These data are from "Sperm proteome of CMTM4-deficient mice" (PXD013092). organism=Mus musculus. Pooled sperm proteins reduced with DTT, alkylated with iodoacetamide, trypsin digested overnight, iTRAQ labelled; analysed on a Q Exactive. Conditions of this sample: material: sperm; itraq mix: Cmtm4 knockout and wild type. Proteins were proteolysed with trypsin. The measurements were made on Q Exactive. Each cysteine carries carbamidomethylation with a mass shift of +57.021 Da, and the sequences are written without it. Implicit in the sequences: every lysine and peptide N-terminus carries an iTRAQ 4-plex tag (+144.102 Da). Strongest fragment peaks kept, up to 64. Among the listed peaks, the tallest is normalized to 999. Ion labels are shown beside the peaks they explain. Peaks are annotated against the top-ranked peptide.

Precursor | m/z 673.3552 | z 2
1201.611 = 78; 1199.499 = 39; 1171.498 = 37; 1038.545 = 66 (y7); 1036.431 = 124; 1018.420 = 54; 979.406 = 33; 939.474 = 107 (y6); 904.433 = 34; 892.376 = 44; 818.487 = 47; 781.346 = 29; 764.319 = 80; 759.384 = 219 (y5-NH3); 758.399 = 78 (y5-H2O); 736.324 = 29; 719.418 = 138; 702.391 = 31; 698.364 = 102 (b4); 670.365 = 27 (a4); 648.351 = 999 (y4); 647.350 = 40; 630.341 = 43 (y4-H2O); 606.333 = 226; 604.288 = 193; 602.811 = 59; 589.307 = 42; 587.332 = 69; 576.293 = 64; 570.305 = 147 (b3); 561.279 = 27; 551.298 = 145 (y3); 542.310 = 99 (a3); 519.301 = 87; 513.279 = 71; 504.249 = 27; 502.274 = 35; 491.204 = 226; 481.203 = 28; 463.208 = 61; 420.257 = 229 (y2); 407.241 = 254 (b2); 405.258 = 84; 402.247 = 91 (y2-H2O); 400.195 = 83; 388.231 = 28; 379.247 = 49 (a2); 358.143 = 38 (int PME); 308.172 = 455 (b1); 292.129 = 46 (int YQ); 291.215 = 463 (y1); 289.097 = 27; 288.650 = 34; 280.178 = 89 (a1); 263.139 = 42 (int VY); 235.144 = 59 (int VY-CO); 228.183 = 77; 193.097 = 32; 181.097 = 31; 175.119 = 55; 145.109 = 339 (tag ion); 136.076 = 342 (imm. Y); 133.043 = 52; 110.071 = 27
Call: YVYQPMEK
Conf.: confident
Modifications: only the fixed ones; Precursor mass error: -2.4 ppm; Matched intensity: 64%; Bonds covered: 7 of 7; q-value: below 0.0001; Protein match: Coatomer subunit delta (Arcn1, Q5XJY5); Taxon: Mus musculus